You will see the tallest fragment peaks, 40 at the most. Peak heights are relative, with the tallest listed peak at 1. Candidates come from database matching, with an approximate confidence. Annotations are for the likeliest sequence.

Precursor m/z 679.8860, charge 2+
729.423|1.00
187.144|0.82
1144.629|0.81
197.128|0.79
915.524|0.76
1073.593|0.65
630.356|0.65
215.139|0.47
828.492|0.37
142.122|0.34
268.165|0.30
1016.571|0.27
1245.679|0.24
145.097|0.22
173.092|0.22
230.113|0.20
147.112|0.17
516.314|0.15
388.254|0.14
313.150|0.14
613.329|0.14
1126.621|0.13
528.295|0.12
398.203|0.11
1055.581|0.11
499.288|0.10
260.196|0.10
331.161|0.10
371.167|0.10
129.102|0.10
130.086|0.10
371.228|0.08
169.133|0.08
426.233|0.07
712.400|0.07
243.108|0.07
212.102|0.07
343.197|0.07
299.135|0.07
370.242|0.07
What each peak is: y1 +K = 147.112, y2 +L = 260.196, y3 +Q = 388.254, y4 +Q = 516.314, y7 +VVN = 828.492, y8 +S = 915.524, y9 +T = 1016.571, y10 +G = 1073.593, y11 +A = 1144.629, y12 +T = 1245.679, b2 +IT = 215.139, b4 +AG = 343.197, y1-H2O = 129.102, y1-NH3 = 130.086, y3-H2O = 370.242, y3-NH3 = 371.228, y4-NH3 = 499.288, y5-NH3 = 613.329, y6-NH3 = 712.400, y10-H2O = 1055.581, y10-H2O 2+ = 528.295, y11-H2O = 1126.621, b2-H2O = 197.128, b3-H2O = 268.165, b5-H2O = 426.233, a2 = 187.144, TA-CO internal = 145.097, TA internal = 173.092, TAG-H2O internal = 212.102, TAG internal = 230.113, NQ internal = 243.108, TAGT internal = 331.161, NQQ internal = 371.167
Putative peptide: ITAGTSVVNQQLK
Assignment confidence: 0.99
Other candidates: none close
Modifications: none; Formula: C58H103N17O20; Monoisotopic mass: 1357.7565 Da; Precursor mass error: +0.7 ppm; Neutral mass: 1357.757 Da; Stretches of unproven order: V7-N9

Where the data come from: The sample material stems from Marchantia polymorpha. Protein digestion was performed with trypsin. The spectra come from Orbitrap Exploris 480, and fragmentation was by HCD.